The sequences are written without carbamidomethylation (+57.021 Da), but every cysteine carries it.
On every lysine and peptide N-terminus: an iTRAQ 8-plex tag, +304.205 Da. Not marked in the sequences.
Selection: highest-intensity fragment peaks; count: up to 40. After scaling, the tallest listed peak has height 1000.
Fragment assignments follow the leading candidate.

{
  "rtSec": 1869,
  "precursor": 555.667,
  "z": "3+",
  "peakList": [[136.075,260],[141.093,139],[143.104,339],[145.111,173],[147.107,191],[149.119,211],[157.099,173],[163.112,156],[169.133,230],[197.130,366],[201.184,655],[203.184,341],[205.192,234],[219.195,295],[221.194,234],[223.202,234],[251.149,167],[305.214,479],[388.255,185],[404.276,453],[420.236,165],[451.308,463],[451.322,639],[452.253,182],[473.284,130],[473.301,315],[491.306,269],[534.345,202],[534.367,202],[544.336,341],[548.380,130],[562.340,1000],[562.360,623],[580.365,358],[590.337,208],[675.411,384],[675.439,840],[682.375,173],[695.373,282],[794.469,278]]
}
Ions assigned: 451.322 is y1, 580.365 is y2, 794.469 is y4, 404.276 is b1, 491.306 is b2, 562.360 is b3, 675.439 is b4, 473.301 is b2-H2O, 544.336 is b3-H2O, 534.345 is a3, 305.214 is intact tag
Top hit: VSALPVVDEK, 0.99
Mods: only the fixed ones | Molecular formula: C61[13C]14H129N17[15N]2O22 | Theoretical neutral mass: 1663.9970 Da | Intensity explained: 38% | Cleavages seen: 7 of 9 | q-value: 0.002 | Protein: 5'-AMP-activated protein kinase subunit gamma-1 (PRKAG1, A0ABI7Z8H6) | Residues the ladder does not order: P5-V6, V7-D8

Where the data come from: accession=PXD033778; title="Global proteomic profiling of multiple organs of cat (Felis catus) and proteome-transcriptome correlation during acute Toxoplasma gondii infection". Species of origin: Felis catus. Sample conditions: time: 7 days post-infection. The protein sample was treated with trypsin for digestion. These spectra were measured on TripleTOF 5600.